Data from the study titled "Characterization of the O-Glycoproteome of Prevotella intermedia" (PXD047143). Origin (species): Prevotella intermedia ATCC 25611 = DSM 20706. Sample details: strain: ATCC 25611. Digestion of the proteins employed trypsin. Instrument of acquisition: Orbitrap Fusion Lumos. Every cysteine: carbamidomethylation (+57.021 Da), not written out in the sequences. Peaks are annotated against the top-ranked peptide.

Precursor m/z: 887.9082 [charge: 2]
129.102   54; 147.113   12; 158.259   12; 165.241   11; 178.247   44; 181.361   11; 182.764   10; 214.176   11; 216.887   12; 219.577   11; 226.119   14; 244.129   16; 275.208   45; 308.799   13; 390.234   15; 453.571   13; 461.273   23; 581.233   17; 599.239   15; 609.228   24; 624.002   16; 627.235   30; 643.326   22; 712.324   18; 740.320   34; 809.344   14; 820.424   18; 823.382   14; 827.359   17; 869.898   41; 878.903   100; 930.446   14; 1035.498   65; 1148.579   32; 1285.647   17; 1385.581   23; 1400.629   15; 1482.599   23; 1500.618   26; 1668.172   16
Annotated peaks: 147.113 -> y1 | 275.208 -> y2 | 390.234 -> y3 | 461.273 -> y4 | 1035.498 -> y9 | 1148.579 -> y10 | 1285.647 -> y11 | 643.326 -> y11^2 | 823.382 -> y15^2 | 627.235 -> b6 | 740.320 -> b7 | 827.359 -> b8 | 1385.581 -> b13 | 1500.618 -> b14 | 129.102 -> y1-H2O | 930.446 -> y8-H2O | 609.228 -> b6-H2O | 809.344 -> b8-H2O | 1482.599 -> b14-H2O | 599.239 -> a6 | 712.324 -> a7 | 878.903 -> prec-H2O^2 | 244.129 -> int DK
First choice: EGSTDHLSETQEADKK
Probability correct: 99%
Close rivals: none
Modifications: none; Elemental formula: C71H115N21O32; Calculated mass: 1773.8017 Da; Error: +0.1 ppm; Cleavages seen: 9 of 15; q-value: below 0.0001; Protein's organism: Prevotella intermedia